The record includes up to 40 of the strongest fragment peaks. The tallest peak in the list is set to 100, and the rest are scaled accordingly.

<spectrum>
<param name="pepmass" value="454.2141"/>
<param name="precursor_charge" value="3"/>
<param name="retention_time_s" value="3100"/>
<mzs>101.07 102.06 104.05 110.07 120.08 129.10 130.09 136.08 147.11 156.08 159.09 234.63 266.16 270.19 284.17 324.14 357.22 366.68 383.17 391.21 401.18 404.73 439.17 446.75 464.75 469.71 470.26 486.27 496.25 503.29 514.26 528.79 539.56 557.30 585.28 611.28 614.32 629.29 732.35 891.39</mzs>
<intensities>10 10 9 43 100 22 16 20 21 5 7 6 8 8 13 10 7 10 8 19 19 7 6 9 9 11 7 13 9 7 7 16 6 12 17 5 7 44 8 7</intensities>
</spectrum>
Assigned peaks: y1 +K = 147.11, y2 +H = 284.17, y3 +W = 470.26, y4 +D = 585.28, y5 +F = 732.35, y5(2+) = 366.68, b3 +ERD = 401.18, b4 +L = 514.26, b5 +D = 629.29, b7 +FD = 891.39, y1-18 = 129.10, y1-17 = 130.09, y2-18 = 266.16, b3-18 = 383.17, b4-18 = 496.25, b5-18 = 611.28, a1 = 102.06, a4 = 486.27, int. WH = 324.14, int. DWH = 439.17, H immonium = 110.07, F immonium = 120.08, W immonium = 159.09
Call: ERDLDFDWHK
Probability: 0.99
Modifications: none; Chemical formula: C61H85N17O19; Theoretical neutral mass: 1359.6208 Da; Precursor mass error: -0.2 ppm; Matched intensity: 71%; Cleavages seen: 7 of 9; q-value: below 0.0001; Protein: Dystonin (Dst, Q91ZU6); Location: 1251-1260; Species: Mus musculus; Observed mass: 1359.620 Da

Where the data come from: The specimen is from Mus musculus. Proteolysis was carried out with trypsin. Run on Q Exactive HF, fragmented with HCD.